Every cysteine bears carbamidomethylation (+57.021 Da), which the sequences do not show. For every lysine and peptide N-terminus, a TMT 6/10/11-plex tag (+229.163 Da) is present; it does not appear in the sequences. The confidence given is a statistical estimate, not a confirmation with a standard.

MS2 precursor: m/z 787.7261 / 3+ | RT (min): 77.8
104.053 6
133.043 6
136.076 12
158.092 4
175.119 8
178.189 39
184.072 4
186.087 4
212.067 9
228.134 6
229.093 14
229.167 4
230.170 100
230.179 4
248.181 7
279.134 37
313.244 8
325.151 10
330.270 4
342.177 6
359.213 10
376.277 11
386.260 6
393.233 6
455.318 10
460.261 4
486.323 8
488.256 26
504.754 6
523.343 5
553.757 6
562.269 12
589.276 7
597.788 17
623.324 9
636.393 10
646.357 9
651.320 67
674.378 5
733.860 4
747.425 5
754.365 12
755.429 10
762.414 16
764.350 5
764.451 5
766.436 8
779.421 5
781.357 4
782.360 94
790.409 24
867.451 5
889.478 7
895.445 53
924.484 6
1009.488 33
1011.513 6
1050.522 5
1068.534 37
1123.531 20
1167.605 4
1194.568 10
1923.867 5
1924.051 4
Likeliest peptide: EEYMLNNAVGSCQKPY
Confidence: secure
Alternatives: none
Mods: only the fixed ones; Calculated mass: 2360.1546 Da; Intensity explained: 74%; Bond coverage: 14 of 15; Source protein: 3-hydroxyisobutyryl-CoA hydrolase, mitochondrial (HIBCH, Q6NVY1); Location: 120-135; Precursor neutral mass: 2360.156 Da; Cleavage: one end was not made by the enzyme; Stretches of unproven order: P15-Y16
Peak labels: imm. M = 104.053, imm. C(cam) = 133.043, imm. Y = 136.076, internal NA-CO = 158.092, internal NA = 186.087, internal LN = 228.134, internal NN = 229.093, whole tag = 230.170, y2 = 279.134, internal LNN = 342.177, b1 = 359.213, internal KP = 455.318, a2 = 460.261, internal QK = 486.323, b2 = 488.256, a3 = 623.324, y3 = 636.393, internal CQK = 646.357, b3 = 651.320, y11^2 = 733.860, y4-NH3 = 747.425, a4 = 754.365, b4-H2O = 764.350, y4 = 764.451, b4 = 782.360, y12^2 = 790.409, a5 = 867.451, b5 = 895.445, y5 = 924.484, b6 = 1009.488, y6 = 1011.513, y7-H2O = 1050.522, y7 = 1068.534, b7 = 1123.531, y8 = 1167.605, b8 = 1194.568

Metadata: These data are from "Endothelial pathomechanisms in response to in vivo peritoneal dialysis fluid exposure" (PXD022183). Sample: Homo sapiens. The study examines how exposure to conventional glucose-based peritoneal dialysis fluid changes the proteome of peritoneal vascular endothelium. Omental arterioles were micro-dissected from biopsies of children on peritoneal dialysis and of age-matched controls with normal renal function, then compared by TMT multiplexed proteomics; a parallel in vitro endothelial cell model tested dialysis fluid with and without alanyl-glutamine. Digested with trypsin. Tandem mass spectra were obtained on Q Exactive by means of HCD fragmentation.